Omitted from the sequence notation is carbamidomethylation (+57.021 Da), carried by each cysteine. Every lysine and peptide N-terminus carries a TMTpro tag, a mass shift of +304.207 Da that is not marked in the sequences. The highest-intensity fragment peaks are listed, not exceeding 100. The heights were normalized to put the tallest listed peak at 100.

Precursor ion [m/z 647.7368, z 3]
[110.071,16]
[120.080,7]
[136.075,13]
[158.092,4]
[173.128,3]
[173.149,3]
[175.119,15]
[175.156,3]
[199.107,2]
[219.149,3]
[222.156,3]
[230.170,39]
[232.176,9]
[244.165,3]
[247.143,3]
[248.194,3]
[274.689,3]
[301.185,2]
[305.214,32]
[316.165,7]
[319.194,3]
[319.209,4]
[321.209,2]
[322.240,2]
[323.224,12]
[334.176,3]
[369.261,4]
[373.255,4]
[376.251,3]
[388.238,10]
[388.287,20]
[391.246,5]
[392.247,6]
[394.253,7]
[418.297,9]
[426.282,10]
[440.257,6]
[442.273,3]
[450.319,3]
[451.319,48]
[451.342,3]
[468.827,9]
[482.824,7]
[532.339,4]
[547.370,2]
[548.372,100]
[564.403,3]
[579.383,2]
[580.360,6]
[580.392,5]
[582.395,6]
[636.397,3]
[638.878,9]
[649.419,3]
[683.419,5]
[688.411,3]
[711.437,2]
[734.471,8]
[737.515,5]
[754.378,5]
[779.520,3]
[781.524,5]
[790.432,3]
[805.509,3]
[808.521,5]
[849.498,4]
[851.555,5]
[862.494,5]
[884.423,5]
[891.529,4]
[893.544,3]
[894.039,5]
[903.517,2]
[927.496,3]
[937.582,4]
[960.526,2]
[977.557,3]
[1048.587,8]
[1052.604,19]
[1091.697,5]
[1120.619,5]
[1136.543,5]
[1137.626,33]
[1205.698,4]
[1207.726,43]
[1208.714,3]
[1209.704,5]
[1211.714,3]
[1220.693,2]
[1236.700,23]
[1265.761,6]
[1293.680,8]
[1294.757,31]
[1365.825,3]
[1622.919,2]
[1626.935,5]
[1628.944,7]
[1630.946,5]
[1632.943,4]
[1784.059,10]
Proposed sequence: KNIQDSVPK [99%]
Calculated monoisotopic mass: 1940.1876 Da
Intensity explained: 38%
Cleavages seen: 8 of 8
Order not shown by the fragments: none
Ion assignments: y2 at 548.37; y1 at 451.32; b5 at 1207.73; intact tag at 305.21; b6 at 1294.76; b2(2+) at 426.28; b6-H2O(2+) at 638.88; y4 at 734.47; b3(2+) at 482.82; b1 at 737.52; b2 at 851.56; b1(2+) at 369.26; y5 at 849.50; b7-H2O(2+) at 688.41; y6 at 977.56; y2(2+) at 274.69; y6-NH3 at 960.53

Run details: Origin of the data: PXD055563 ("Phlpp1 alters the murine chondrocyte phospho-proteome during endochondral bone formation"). Sampled organism(s): Mus musculus. Recorded for this sample: material: chondrocytes; extract: total protein (unenriched); fraction: 02. Digested with trypsin. Spectra from Orbitrap Fusion Lumos.